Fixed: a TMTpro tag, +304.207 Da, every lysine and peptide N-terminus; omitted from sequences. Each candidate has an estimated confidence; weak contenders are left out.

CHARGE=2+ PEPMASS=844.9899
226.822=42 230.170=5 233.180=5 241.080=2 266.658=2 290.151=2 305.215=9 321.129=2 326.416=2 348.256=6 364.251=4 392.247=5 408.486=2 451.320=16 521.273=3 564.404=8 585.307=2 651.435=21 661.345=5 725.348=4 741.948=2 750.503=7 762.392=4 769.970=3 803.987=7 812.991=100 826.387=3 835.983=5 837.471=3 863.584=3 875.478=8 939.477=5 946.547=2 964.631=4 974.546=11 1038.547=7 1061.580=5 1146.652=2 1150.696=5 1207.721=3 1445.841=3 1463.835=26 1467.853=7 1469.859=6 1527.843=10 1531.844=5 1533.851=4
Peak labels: 305.215 (intact tag); 364.251 (a1); 392.247 (b1); 451.320 (y1); 521.273 (b2-H2O); 564.404 (y2); 651.435 (y3); 661.345 (b4-CH4SO); 725.348 (b4); 750.503 (y4); 762.392 (b5-CH4SO); 812.991 (precursor-CH4SO^2+); 826.387 (b5); 835.983 (precursor-H2O^2+); 863.584 (y5); 875.478 (b6-CH4SO); 939.477 (b6); 964.631 (y6); 974.546 (b7-CH4SO); 1038.547 (b7); 1061.580 (b8-CH4SO); 1150.696 (y8)
First choice: SM(ox)GETLVSLK (confidence 99%)
Mass error: -1.4 ppm
Explained intensity: 61%
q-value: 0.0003
Source protein: Putative septation protein SpoVG (spoVG, Q6MJH6)
Position in protein: 85-94
Species: Bdellovibrio bacteriovorus
Stretches of unproven order: G3-E4

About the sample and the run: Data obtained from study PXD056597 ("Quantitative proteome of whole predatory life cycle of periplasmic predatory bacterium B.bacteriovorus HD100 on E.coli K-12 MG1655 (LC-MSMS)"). The material is from Bdellovibrio bacteriovorus HD100. Sample conditions: strain: HD100 and K-12 MG1655; material: cell pellet; genotype: wild type; medium: Ca/HEPES buffer. Protease: trypsin. Instrument of acquisition: Orbitrap Fusion Lumos.